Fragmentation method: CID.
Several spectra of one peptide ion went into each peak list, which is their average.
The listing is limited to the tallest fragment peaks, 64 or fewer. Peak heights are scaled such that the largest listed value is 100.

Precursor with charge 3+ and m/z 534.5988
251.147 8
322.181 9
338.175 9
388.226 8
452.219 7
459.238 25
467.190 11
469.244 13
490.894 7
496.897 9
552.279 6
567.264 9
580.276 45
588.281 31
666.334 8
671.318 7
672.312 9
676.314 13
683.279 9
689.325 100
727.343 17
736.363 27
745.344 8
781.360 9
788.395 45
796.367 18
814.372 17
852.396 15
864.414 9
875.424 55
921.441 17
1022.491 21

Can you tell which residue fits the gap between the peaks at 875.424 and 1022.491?
The step is 147.067; phenylalanine (F) has residue mass 147.068 and matches it.

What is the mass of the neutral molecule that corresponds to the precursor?
1600.775 Da, the result of (m/z minus 1.00728) times 3.

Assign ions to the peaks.
322.181 y2, 459.238 y3, 588.281 y4, 689.325 y5, 788.395 y6, 875.424 y7, 1022.491 y8, 676.314 y11²⁺, 496.897 y12³⁺, 251.147 b2, 338.175 b3, 452.219 b4, 580.276 b5, 727.343 b6, 814.372 b7, 671.318 y5-H2O, 567.264 y9-NH3²⁺, 796.367 b7-H2O, 552.279 a5, 467.190 HSNQ internal

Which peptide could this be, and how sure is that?
IHSNQFSVTEHFR
Match probability: 99%
Runners-up: none